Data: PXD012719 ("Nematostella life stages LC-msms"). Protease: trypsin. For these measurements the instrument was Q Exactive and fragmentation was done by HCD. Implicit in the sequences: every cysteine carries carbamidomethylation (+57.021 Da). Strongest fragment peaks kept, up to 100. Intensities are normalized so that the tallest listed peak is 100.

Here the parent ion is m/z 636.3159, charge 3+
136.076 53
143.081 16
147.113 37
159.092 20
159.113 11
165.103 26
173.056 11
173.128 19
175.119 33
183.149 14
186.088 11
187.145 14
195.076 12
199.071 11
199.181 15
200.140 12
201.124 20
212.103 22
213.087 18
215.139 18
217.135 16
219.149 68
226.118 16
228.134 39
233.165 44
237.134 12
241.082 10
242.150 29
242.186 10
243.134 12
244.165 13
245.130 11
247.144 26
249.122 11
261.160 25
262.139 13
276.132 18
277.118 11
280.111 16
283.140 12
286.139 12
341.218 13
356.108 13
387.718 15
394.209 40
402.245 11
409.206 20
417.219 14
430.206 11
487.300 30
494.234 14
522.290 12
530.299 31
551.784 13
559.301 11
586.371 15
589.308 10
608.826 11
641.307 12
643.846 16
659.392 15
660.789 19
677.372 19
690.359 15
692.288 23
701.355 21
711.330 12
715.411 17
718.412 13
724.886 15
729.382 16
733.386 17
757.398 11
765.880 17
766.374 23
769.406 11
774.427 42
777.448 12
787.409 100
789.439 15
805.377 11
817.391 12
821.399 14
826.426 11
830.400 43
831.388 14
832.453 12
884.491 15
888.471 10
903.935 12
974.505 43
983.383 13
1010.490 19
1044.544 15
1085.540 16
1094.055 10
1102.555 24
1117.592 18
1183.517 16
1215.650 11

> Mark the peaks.
y1 147.11 | y5 589.31 | y6 690.36 | y7 787.41 | y7(2+) 394.21 | y10 1102.56 | y10(2+) 551.78 | y11 1215.65 | b2 212.10 | b3 283.14 | b4 430.21 | b6 692.29 | b7 805.38 | y7-18 769.41 | y10-17 1085.54 | b2-17 195.08

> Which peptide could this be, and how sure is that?
NPAFMMIESVPTSHAFK
Conf.: high
Also possible: VFEEDALQWEEKLNR via the M+1 peak, very low
More than one sequence is compatible with the scan.